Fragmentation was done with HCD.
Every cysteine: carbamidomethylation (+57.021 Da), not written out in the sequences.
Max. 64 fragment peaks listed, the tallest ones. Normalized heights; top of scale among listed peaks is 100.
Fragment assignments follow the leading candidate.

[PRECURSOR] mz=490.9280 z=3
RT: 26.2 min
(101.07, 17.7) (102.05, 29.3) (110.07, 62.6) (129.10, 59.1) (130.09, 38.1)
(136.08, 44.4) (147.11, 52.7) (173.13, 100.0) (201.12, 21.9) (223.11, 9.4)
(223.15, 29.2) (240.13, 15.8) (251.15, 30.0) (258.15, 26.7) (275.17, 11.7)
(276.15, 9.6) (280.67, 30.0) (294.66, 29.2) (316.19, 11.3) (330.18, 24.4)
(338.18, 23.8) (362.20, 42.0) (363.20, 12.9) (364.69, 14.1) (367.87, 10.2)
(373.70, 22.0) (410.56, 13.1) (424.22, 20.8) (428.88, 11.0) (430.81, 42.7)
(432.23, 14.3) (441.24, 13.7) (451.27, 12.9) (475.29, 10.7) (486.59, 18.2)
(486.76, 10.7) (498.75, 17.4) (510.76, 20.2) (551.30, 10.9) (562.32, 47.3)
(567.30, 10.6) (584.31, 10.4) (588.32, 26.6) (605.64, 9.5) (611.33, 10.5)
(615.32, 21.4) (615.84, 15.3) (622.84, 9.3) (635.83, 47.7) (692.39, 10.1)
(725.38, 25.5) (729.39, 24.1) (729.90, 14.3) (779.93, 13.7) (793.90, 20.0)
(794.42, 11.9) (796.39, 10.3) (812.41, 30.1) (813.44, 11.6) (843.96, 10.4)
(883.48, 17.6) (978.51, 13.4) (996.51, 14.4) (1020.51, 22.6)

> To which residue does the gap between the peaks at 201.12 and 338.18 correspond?
Here the gap is 137.06, a match for histidine (H) with its residue mass of 137.06.

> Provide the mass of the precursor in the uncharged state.
It comes to 1469.762 Da, via (m/z − 1.00728) × 3.

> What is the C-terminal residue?
K (lysine).

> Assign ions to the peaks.
101.07	Imm-Q
110.07	Imm-H
129.10	y1-H2O
130.09	y1-NH3
136.08	Imm-Y
147.11	y1
173.13	a2
201.12	b2
223.15	internal-LH-CO
251.15	internal-LH
258.15	y2-NH3
275.17	y2
294.66	b5^2+
330.18	b6^2+
338.18	b3
362.20	y3
363.20	y6^2+
364.69	b7-H2O^2+
373.70	b7^2+
424.22	y11^3+
451.27	b4
475.29	y4
498.75	b9^2+
510.76	y9^2+
562.32	y5
567.30	y10^2+
588.32	b5
635.83	y11^2+
725.38	y6
812.41	y7
996.51	b9
1020.51	y9

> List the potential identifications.
SLHIHASYSISQK
Confidence: 99%